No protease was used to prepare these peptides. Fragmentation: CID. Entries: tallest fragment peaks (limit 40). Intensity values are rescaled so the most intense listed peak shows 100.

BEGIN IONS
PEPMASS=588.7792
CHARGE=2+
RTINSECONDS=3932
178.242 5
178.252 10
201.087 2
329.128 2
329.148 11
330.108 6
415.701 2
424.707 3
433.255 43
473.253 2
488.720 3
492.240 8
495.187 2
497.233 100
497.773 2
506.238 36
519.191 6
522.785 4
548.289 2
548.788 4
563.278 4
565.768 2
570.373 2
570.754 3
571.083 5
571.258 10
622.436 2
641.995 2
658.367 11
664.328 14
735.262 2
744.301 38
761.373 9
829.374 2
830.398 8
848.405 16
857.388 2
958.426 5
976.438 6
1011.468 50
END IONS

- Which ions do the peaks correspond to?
  329.148 [y(2) +YF]; 519.191 [y(4) +CS]; 744.301 [y(6) +PQ]; 857.388 [y(7) +L]; 433.255 [b(3) +RYL]; 658.367 [b(5) +PQ]; 761.373 [b(6) +C]; 848.405 [b(7) +S]; 424.707 [b(7)²⁺]; 1011.468 [b(8) +Y]; 506.238 [b(8)²⁺]; 830.398 [b(7)-H2O]; 415.701 [b(7)-H2O²⁺]; 497.233 [b(8)-H2O²⁺]; 329.128 [PQC internal]

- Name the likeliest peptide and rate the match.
  RYLPQCSYF (prob. 0.99)

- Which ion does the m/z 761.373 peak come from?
  Ion: b(6). m/z: 761.373. Corresponds to the first 6 residues (RYLPQC), charge 1+.